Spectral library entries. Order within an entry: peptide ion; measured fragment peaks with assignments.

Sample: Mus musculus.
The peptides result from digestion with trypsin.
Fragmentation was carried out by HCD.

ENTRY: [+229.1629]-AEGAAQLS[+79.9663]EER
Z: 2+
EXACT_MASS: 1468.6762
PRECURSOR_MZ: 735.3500
* 1217.595   136
* 1216.585   72
* 1213.578   122
* 1142.543   78
* 1133.911   22
* 1071.507   28 y10-H3PO4+
* 1068.547   31 b9-H3PO4+
* 942.462   72 y9-H3PO4+
* 757.407   171 b6+
* 695.363   100
* 686.358   999 p-H3PO4++
* 629.347   96 b5+
* 598.287   23
* 558.311   139 b4+
* 512.270   23
* 487.272   32 b3+
* 430.251   35 b2+
* 371.190   23
* 317.204   21
* 304.162   172 y2+
* 301.208   102 b1+
* 291.223   29
* 273.213   119 a1+
* 248.181   20
* 230.171   239 intact tag
* 176.160   65
* 175.157   23
* 175.119   265 y1+
* 173.150   24
* 158.093   34 y1-NH3+
* 147.102   24
* 136.076   23
* 116.071   21
* 115.087   17
* 112.087   66 imm R-NH3
* 110.072   104
* 102.056   19 imm E
* 101.072   33 imm Q
$$$$
Match probability: 0.99

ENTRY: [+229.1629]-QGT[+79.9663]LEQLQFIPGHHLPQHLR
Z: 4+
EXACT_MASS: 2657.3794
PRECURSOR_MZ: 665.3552
* 1191.653   464 y10+
* 1094.597   76 y9+
* 966.454   176 b6+
* 900.518   407 y7+
* 868.475   264 b6-H3PO4+
* 840.481   66
* 838.393   189 b5+
* 782.427   71
* 763.459   423 y6+
* 758.430   86
* 740.416   418 b5-H3PO4+
* 712.422   113
* 653.374   78
* 650.375   999 y5+
* 633.348   138 y5-NH3+
* 611.373   599 b4-H3PO4+
* 596.330   500 y10++
* 587.824   96
* 587.326   79
* 583.378   166
* 542.285   167 internal PGHHL
* 530.284   85
* 519.294   100 y8++
* 514.288   128
* 498.289   672 b3-H3PO4+
* 476.263   80 internal HLPQ
* 450.762   93 y7++
* 434.742   69
* 429.201   228 internal PGHH
* 425.263   69 y3+
* 415.251   215 b2+
* 408.237   71 y3-NH3+
* 401.206   208
* 389.219   162 internal LQF
* 376.277   150
* 370.711   240
* 358.229   215 b1+
* 353.182   125
* 330.235   69 a1+
* 306.190   178
* 292.192   994
* 292.141   250 internal PGH
* 278.195   137
* 276.135   142 internal QF
* 275.126   76 internal HH
* 264.146   103
* 258.124   90
* 251.151   170 internal HL
* 249.648   80
* 248.140   207 internal QF-CO
* 242.150   325 internal QL
* 240.099   83
* 233.166   104
* 231.113   127
* 230.171   177 intact tag
* 225.124   91
* 223.156   85 internal HL-CO
* 214.156   72 internal QL-CO
* 197.129   120
* 175.119   230 y1+
* 120.081   451 imm F
* 110.072   941 imm H
* 102.056   342 imm E
* 101.072   481 imm Q
$$$$
Match probability: 0.99

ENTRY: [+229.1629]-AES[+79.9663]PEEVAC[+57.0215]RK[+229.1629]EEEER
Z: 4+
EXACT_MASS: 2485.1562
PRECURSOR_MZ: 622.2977
* 1044.491   50 y15-H3PO4++
* 979.976   27 y14-H3PO4++
* 945.469   112 y13++
* 888.427   42 y12-NH3++
* 879.432   35
* 872.421   52
* 867.408   51
* 857.918   39
* 854.412   107 b6-H3PO4+
* 832.414   76 y11++
* 823.907   103 y11-NH3++
* 802.401   68
* 759.383   100 y10-NH3++
* 750.370   115
* 750.029   60
* 744.359   135
* 744.028   86
* 743.379   61
* 738.696   51
* 729.365   58
* 729.013   28
* 726.349   70
* 725.367   74 b5-H3PO4+
* 720.346   62
* 718.363   66 y9++
* 709.852   128 y9-NH3++
* 701.688   85
* 696.671   45
* 695.684   87
* 692.356   59
* 690.664   68
* 686.352   70
* 680.840   42
* 674.332   86 y8-NH3++
* 653.654   57
* 652.668   54
* 630.648   345 y13+++
* 602.557   53
* 602.306   971
* 598.053   135 p-H3PO4++++ M+1
* 597.804   999 p-H3PO4++++
* 593.298   125
* 555.282   162 y11+++
* 549.279   47
* 524.779   61 y6++
* 517.284   107
* 512.268   178 y10+++
* 499.273   393 b3-H3PO4+
* 433.204   49 y3+
* 430.251   135 b2+
* 304.162   327 y2+
* 301.208   140 b1+
* 284.669   325
* 275.664   117
* 273.213   28 a1+
* 230.170   178 intact tag
* 227.103   49 internal PE
* 199.108   54 internal PE-CO
* 175.119   316 y1+
* 173.150   45
* 133.086   101
* 115.087   45
* 112.087   95 imm R-NH3
* 102.056   111 imm E
$$$$
Match probability: 0.99

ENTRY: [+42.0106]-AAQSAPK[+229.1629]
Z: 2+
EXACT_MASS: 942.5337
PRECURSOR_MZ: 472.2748
* 846.489   188
* 759.458   154 y5+
* 688.422   258
* 601.389   999
* 544.366   92 y3+
* 514.320   54
* 504.336   368
* 487.309   143
* 454.315   38
* 376.277   619 y1+
* 371.191   69
* 343.161   92
* 325.151   102
* 315.167   48
* 301.198   340
* 298.141   52
* 292.685   52
* 291.223   95
* 288.193   49
* 273.213   69
* 272.172   24
* 256.130   211 internal SAP
* 254.114   42
* 248.182   119
* 247.197   42
* 246.109   84
* 238.119   335 internal SAP-H2O
* 230.171   463 intact tag
* 228.098   38
* 226.119   61
* 213.124   46
* 212.104   39
* 210.124   64
* 197.129   155
* 196.145   41
* 195.077   25
* 185.093   500 b2+
* 175.119   98
* 173.150   65
* 172.097   150
* 171.113   177
* 167.082   538 b2-H2O+
* 159.077   147
* 158.118   24
* 157.098   519 a2+
* 155.082   45
* 154.087   547
* 153.103   25
* 142.087   108
* 141.103   47
* 139.087   67
* 136.062   65
* 116.071   65
* 115.087   128
* 114.128   47
* 113.072   39
* 112.088   68
* 112.076   53
* 112.051   56
* 111.056   40
* 110.072   332
* 102.056   59
* 101.072   89 imm Q
* 100.077   43
$$$$
Match probability: 0.85

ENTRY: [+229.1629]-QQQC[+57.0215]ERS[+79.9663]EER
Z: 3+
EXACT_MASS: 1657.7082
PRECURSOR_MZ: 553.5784
* 930.378   100
* 770.345   60
* 712.820   109
* 711.318   96
* 703.815   168
* 702.819   168
* 702.310   124
* 693.816   57 b9-H3PO4++
* 679.822   47
* 641.301   62
* 638.302   172
* 629.297   157 b8-H3PO4++
* 624.306   141
* 615.299   129
* 614.347   115 b3+
* 605.823   41
* 564.776   123 b7-H3PO4++
* 530.264   45 b6++
* 526.922   653
* 520.919   840 p-H3PO4+++
* 504.813   112
* 503.316   40
* 502.226   113 y4-H3PO4+
* 486.289   240 b2+
* 433.205   55 y3+
* 375.257   50
* 360.709   56
* 358.230   183 b1+
* 330.235   57 a1+
* 329.668   63 y5-H3PO4++
* 304.162   409 y2+
* 288.193   147
* 272.173   139
* 270.182   53
* 263.162   46
* 240.098   38
* 230.171   211 intact tag
* 229.119   51
* 213.124   62
* 199.072   44
* 197.129   358
* 175.119   646 y1+
* 173.129   42
* 172.097   227
* 171.113   175
* 171.077   48
* 158.093   174 y1-NH3+
* 157.109   52 y1-H2O+
* 155.082   43
* 154.087   865
* 147.077   62
* 142.086   39
* 136.076   107
* 136.062   54
* 133.043   99 imm C(cam)
* 116.071   116
* 115.087   193
* 113.072   128
* 112.088   274 imm R-NH3
* 112.076   44
* 112.051   250
* 110.072   999
* 102.056   290 imm E
* 101.072   244 imm Q
$$$$
Match probability: 0.99